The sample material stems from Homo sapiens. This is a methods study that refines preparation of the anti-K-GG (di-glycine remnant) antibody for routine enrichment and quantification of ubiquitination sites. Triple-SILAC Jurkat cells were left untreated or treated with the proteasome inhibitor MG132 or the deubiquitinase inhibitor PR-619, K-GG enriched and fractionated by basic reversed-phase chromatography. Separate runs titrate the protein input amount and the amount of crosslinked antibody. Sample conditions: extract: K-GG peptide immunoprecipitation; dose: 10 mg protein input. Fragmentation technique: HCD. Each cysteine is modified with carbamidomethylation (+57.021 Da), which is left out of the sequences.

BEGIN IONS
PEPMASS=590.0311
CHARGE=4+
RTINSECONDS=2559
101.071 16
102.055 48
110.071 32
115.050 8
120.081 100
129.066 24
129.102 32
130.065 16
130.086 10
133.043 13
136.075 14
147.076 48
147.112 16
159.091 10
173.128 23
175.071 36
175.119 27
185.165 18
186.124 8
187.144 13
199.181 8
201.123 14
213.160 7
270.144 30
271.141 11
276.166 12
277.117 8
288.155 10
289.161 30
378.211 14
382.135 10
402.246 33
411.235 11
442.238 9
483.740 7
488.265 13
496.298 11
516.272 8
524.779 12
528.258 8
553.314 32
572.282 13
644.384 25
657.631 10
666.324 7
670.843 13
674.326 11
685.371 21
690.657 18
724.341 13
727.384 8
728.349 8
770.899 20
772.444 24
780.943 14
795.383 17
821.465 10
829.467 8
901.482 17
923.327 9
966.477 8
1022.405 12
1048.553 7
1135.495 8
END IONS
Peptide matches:
- SSLVDEHPEDAEFEQ[Deamidated]KINRL, likely, 80%
- SSLVDEHPEDAEFEQKIN[Deamidated]RL, long shot, 5%
Positional isomers that this scan does not fully resolve.
Source protein: Pericentriolar material 1 protein (PCM1, Q15154) | Location: 643-662
Fragment ions for the first candidate:
ion	m/z
imm(E)	102.055
imm(H)	110.071
imm(F)	120.081
a2	147.076
b2	175.071
b3-H2O	270.144
b3	288.155
internal DEH	382.135
y3	402.246
y8-NH3^2+	516.272
y16^3+	657.631
b18^3+	690.657
y18^3+	728.349
y13^2+	795.383